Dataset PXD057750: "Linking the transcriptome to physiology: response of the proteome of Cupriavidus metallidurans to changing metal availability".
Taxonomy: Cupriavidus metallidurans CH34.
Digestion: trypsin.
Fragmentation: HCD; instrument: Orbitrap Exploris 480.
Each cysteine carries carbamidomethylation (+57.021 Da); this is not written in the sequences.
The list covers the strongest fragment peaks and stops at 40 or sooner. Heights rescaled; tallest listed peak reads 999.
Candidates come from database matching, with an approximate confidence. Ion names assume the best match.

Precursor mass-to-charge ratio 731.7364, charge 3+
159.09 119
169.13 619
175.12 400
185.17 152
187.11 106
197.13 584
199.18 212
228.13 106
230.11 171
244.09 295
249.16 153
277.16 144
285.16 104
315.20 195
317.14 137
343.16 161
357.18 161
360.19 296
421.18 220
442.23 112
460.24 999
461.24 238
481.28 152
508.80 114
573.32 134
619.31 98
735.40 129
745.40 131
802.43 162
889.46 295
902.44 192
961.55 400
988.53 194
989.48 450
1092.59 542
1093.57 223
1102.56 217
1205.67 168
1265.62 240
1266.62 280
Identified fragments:
- y4, 460.24
- y5 +I, 573.32
- y7 +TA, 745.40
- y8 +G, 802.43
- y9 +S, 889.46
- y10 +V, 988.53
- b9, 961.55
- b9++, 481.28
- b10 +M, 1092.59
- b11 +I, 1205.67
- y4-H2O, 442.23
- a2, 199.18
- int. GTA, 230.11
- int. SGTA, 317.14
Putative peptide: LIGLEHALNMIVSGTAIPSEK - probable
Calculated monoisotopic mass: 2192.1875 Da | Explained intensity: 39% | Cleavages seen: 8 of 20 | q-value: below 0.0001 | Source protein: Fused 3-hydroxybutyryl-CoA epimerase and delta(3)-cis-delta(2)-trans-enoyl-CoA isomerase and enoyl-CoA hydratase 3-hydroxyacyl-CoA dehydrogenase (fadB, Q1LM92) | Protein positions: 143-163 | Species: Cupriavidus metallidurans | Precursor neutral mass: 2192.187 Da